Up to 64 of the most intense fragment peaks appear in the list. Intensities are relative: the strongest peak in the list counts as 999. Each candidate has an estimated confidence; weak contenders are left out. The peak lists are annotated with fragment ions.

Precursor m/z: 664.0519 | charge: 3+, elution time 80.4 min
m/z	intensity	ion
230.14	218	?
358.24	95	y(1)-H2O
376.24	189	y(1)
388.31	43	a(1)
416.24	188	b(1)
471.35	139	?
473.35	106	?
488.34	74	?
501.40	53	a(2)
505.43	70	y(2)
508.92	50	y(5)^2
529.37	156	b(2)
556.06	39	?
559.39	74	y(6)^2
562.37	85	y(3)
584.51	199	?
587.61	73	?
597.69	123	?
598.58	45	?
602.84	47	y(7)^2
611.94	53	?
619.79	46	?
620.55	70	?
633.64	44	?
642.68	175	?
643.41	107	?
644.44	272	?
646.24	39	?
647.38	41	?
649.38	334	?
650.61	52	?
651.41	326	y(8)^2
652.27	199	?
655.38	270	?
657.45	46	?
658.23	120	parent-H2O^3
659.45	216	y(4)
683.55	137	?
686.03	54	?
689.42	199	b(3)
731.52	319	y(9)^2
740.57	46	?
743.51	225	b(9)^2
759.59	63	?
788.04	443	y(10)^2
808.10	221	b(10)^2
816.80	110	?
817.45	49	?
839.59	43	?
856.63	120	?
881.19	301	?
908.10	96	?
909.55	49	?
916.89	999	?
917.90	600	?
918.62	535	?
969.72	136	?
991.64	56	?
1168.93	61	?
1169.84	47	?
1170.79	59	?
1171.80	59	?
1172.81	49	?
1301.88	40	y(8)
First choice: [+229.1629]-WLC[+57.0215]PSTK[+229.1629]PGEK[+229.1629], 0.99
Monoisotopic mass: 1989.1326 Da; Precursor error: +0.6 ppm; Matched intensity: 33%; Neutral mass: 1989.134 Da; Stretches of unproven order: none

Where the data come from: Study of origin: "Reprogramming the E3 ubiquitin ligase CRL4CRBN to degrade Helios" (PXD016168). The sample under study is from Homo sapiens. Recorded for this sample: run type: fraction series; strain: Jurkat; material: cells; health: T-cell acute lymphoblastic leukemia cell line; time: 4 hours; tmt channels: vehicle (DMSO) x3, ALV1 1 µM, ALV2 1 µM; fraction: 17. Enzyme used for proteolysis: trypsin. The peptide ions were fragmented by CID; the mass spectrometer was Orbitrap Fusion Lumos. The fragment scans are low resolution (about ±0.5 m/z).